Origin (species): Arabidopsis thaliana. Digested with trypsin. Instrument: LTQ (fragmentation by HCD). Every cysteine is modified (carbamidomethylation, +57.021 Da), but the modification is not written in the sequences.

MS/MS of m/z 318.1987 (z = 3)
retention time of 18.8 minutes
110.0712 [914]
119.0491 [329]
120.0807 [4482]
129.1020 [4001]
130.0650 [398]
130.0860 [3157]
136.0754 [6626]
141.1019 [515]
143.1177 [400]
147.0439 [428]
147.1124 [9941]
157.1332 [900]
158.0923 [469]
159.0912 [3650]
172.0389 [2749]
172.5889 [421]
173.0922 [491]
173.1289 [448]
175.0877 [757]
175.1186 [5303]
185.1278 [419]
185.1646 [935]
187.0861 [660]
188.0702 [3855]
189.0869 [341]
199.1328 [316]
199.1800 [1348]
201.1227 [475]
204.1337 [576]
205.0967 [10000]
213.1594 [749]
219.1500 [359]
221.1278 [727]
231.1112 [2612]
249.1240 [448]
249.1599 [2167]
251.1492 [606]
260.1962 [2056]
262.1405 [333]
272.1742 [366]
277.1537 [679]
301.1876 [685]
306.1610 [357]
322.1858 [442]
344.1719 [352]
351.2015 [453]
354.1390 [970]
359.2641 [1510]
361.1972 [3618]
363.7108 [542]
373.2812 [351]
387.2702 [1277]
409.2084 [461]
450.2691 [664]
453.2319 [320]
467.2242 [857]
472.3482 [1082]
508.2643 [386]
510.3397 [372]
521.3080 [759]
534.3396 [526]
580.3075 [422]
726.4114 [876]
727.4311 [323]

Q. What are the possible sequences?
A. IISEHLLK
How sure: firm, 99%

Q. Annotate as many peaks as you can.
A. y1 +K = 147.1124, y2 +L = 260.1962, y3 +L = 373.2812, y4 +H = 510.3397, y6 +SE = 726.4114, y6 2+ = 363.7108, b5 = 580.3075, y1-H2O = 129.1020, y1-NH3 = 130.0860, a2 = 199.1800, int SEH = 354.1390, int ISEH = 467.2242, immonium H = 110.0712

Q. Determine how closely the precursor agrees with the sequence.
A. Theoretical m/z 318.1990; mass error -1.1 ppm.

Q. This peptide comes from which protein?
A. Nuclear-pore anchor (NUA, A4GSN8), residues 560 to 567 (shared; other genes: 2).